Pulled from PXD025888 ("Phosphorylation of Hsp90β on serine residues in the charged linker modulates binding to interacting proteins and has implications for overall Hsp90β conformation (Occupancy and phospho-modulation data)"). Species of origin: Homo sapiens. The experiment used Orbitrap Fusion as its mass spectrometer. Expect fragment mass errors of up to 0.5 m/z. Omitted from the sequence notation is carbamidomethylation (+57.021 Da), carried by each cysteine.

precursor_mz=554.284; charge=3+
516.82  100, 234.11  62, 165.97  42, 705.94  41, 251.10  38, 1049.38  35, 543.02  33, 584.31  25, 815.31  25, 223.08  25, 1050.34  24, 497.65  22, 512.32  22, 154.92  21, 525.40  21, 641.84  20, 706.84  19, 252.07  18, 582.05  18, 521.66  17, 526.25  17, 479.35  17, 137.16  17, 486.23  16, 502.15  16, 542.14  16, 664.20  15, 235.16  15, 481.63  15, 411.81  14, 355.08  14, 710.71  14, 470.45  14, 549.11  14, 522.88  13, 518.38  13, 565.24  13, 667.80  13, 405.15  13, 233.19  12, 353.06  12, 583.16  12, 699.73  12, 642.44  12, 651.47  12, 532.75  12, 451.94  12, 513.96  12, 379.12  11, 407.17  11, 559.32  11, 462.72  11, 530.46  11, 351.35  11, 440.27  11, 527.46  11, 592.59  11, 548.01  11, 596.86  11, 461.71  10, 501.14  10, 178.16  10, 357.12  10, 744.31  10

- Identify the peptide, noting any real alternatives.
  {"LHGAPK(+8.01)PHACPTCAK(+8.01)": "very high, 99%"}

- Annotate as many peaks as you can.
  [(744.31, "y6"), (815.31, "y7"), (1049.38, "y9"), (525.40, "y9++"), (641.84, "y11++"), (705.94, "y13++"), (516.82, "y14+++"), (251.10, "b2"), (379.12, "b4"), (355.08, "b7++"), (223.08, "a2"), (584.31, "y5 or a6"), (1050.34, "y9 isotope")]